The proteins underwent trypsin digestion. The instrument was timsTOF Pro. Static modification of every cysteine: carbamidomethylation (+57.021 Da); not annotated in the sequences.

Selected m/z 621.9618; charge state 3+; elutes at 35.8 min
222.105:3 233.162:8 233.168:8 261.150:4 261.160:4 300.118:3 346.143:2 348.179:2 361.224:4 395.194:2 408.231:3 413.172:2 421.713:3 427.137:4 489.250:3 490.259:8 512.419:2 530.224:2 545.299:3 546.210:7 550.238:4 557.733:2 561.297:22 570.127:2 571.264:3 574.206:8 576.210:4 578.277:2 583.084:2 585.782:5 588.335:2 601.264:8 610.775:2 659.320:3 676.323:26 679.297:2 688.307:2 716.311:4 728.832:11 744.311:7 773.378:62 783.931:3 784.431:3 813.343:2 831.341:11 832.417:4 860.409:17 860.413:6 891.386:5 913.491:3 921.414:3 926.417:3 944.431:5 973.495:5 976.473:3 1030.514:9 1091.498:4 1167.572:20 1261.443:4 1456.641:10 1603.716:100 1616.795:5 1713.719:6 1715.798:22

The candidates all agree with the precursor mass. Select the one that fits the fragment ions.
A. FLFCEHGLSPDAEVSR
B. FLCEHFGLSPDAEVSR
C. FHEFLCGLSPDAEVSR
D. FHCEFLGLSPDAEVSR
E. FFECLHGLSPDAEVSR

A; FLFCEHGLSPDAEVSR.

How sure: confident, 99%
Assigned peaks:
361.224  y3 +VSR
490.259  y4 +E
561.297  y5 +A
676.323  y6 +D
773.378  y7 +P
860.409  y8 +S
973.495  y9 +L
1030.514  y10 +G
1167.572  y11 +H
1456.641  y13 +CE
728.832  y13^2+
1603.716  y14 +F
261.160  b2 +FL
408.231  b3 +F
891.386  b7
1091.498  b9 +LS
679.297  b5-H2O
233.168  a2
300.118  internal SPD
427.137  internal CEH
574.206  internal FCEH